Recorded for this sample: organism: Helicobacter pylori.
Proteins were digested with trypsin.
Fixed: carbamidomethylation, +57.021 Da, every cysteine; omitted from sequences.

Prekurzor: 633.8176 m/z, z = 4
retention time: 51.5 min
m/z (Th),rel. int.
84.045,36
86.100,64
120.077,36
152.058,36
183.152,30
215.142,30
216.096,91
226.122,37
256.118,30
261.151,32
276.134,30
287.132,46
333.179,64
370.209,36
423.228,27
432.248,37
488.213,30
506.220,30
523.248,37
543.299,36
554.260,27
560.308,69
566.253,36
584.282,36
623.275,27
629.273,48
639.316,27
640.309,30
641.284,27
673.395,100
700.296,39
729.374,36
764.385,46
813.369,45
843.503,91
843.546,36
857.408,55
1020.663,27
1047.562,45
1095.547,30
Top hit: SQANSLGQAIANTNDGM[Oxidation]GIIQVADK (very likely)
Matched intensity: 47% | Bond coverage: 10 of 24 | Neutral mass: 2531.241 Da | Order taken from the database: S1-Q2, N4-S5, L6-A9, I10-D15, G16-M17, G18-I19, A23-K25
Fragment assignments: {"84.045": "imm(Q-NH3)", "216.096": "b_2", "287.132": "b_3", "333.179": "y_3", "370.209": "int. LGQA", "432.248": "y_4", "488.213": "b_5", "560.308": "y_5", "584.282": "b_6-NH3", "640.309": "b_7-H2O", "641.284": "b_7-NH3", "673.395": "y_6", "843.503": "y_8", "857.408": "b_9", "1047.562": "y_10"}